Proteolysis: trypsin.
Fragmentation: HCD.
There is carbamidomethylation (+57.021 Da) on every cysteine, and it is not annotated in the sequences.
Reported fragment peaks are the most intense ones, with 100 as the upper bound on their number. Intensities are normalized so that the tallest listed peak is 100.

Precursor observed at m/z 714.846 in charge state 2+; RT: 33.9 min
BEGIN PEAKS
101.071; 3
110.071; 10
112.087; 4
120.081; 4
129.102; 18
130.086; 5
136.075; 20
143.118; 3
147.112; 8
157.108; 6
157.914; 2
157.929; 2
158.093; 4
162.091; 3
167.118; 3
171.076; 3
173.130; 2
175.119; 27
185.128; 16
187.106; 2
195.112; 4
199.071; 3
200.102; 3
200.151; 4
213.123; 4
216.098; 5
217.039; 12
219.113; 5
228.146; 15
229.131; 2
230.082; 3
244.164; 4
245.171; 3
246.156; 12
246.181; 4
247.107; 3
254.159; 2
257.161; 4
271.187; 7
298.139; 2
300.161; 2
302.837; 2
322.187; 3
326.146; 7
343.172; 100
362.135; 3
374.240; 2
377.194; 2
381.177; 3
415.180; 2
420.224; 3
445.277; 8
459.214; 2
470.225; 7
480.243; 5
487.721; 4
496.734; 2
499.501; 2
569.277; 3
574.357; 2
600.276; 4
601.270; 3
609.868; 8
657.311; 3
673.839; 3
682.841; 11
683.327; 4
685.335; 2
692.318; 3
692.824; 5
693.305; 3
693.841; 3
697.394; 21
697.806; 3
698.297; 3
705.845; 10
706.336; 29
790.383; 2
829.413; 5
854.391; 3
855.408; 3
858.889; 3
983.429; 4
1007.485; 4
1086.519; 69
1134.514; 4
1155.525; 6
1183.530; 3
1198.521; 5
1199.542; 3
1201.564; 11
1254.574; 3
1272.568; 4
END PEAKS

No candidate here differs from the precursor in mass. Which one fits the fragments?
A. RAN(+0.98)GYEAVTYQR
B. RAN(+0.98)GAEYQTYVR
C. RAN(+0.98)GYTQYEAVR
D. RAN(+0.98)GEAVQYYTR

Result: B, RAN(+0.98)GAEYQTYVR. Count the b and y ions that match: 8 for A, 12 for B, 9 for C and 10 for D.

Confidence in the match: 99%
What each peak is: 101.071 [immonium Q] | 112.087 [immonium R-NH3] | 136.075 [immonium Y] | 157.108 [y1-H2O] | 158.093 [y1-NH3] | 175.119 [y1] | 200.151 [a2] | 228.146 [b2] | 257.161 [y2-NH3] | 326.146 [b3-NH3] | 343.172 [b3] | 420.224 [y3-NH3] | 487.721 [b9-H2O(2+)] | 496.734 [b9(2+)] | 600.276 [b6] | 601.270 [y10(2+)] | 705.845 [parent-H2O(2+)] | 706.336 [parent-NH3(2+)] | 829.413 [y6] | 1086.519 [y9] | 1155.525 [b10] | 1183.530 [y10-H2O] | 1201.564 [y10] | 1254.574 [b11] | 1272.568 [y11]